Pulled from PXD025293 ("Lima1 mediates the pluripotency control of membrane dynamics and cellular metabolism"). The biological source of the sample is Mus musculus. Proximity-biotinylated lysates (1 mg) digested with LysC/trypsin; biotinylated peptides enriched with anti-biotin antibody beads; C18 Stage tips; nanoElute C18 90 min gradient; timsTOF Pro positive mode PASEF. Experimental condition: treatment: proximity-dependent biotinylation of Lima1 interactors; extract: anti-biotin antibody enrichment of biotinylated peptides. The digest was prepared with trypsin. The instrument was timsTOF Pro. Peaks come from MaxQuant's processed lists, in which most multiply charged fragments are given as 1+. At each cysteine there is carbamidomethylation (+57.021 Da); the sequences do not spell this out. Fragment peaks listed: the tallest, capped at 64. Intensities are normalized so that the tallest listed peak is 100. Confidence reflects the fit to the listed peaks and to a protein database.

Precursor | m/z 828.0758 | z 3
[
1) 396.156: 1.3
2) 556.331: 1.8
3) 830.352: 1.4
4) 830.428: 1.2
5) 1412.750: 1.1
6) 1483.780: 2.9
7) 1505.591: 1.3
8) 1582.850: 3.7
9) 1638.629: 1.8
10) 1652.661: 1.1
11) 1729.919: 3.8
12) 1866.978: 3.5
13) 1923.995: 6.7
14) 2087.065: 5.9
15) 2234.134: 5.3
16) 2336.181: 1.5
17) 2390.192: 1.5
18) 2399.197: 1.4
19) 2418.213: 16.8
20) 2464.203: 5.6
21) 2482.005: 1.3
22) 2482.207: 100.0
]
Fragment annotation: 556.331 (y(9)++); 1412.750 (y(12)); 1483.780 (y(13)); 1582.850 (y(14)); 1729.919 (y(15)); 1866.978 (y(16)); 1923.995 (y(17)); 2087.065 (y(18)); 2234.134 (y(19)); 396.156 (b(3)); 2482.207 (precursor)
Shortlist: {"M[+15.9949]TFYGHFVAGEDQESIRPLIR": "90%"}
PTMs: oxidation on M1 | Calculated monoisotopic mass: 2481.2111 Da | Intensity explained: 80% | Bond coverage: 9 of 20 | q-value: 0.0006 | Protein match: Proline dehydrogenase 1, mitochondrial (Prodh, Q9WU79) | Location: 110-130 | Species: Mus musculus | Residues whose order the peaks leave open: M1-T2, G10-D12, Q13-R21